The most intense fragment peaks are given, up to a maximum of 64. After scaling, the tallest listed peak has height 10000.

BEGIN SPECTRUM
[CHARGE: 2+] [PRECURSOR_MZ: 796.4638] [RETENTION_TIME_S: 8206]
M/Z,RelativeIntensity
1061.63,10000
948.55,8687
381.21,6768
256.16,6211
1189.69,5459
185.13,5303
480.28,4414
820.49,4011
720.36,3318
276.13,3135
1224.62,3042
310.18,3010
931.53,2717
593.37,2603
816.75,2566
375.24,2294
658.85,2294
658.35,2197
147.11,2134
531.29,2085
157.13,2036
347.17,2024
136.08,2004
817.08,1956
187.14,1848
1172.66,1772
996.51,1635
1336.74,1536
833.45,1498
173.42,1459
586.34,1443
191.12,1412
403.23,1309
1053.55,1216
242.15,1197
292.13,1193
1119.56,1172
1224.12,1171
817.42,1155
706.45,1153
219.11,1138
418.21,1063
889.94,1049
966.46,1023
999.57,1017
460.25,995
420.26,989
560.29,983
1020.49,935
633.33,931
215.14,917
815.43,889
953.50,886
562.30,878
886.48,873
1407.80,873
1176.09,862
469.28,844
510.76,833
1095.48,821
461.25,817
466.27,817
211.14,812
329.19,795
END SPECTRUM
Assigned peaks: y1 +K at 147.11, y2 +Y at 310.18, y3 +A at 381.21, y4 +V at 480.28, y5 +L at 593.37, y6 +L at 706.45, y7 +N at 820.49, y8 +Q at 948.55, y9 +I at 1061.63, y10 +Q at 1189.69, y12 +AF at 1407.80, b2 +LA at 185.13, b3 +A at 256.16, b4 +F at 403.23, b5 +Q at 531.29, b8 +IQN at 886.48, b9 +L at 999.57, y8-NH3 at 931.53, y10-NH3 at 1172.66, a2 at 157.13, a4 at 375.24, internal-AF-CO at 191.12, internal-AF at 219.11, internal-QI at 242.15, internal-FQ at 276.13, internal-AFQ at 347.17, internal-AAFQ at 418.21, internal-AFQI at 460.25, internal-IQNL at 469.28, immonium Y at 136.08
ID: LAAFQIQNLLVAYK
Estimated probability: 99%
PTMs: none
Formula: C76H122N18O19
Calculated monoisotopic mass: 1590.9134 Da
Mass error: -0.2 ppm
Share of listed intensity explained: 66%
Bonds covered: 12 of 13
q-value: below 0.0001
Precursor neutral mass: 1590.913 Da

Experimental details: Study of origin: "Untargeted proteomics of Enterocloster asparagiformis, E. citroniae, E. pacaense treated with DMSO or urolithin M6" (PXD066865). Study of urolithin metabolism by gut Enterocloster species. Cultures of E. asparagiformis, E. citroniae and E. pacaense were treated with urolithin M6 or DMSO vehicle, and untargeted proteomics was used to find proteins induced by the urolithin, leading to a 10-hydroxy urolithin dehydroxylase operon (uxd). Experimental condition: material: cell lysate; treatment: vehicle (DMSO); time: 4 h. Proteins were digested with trypsin. Spectra were acquired on Orbitrap Fusion.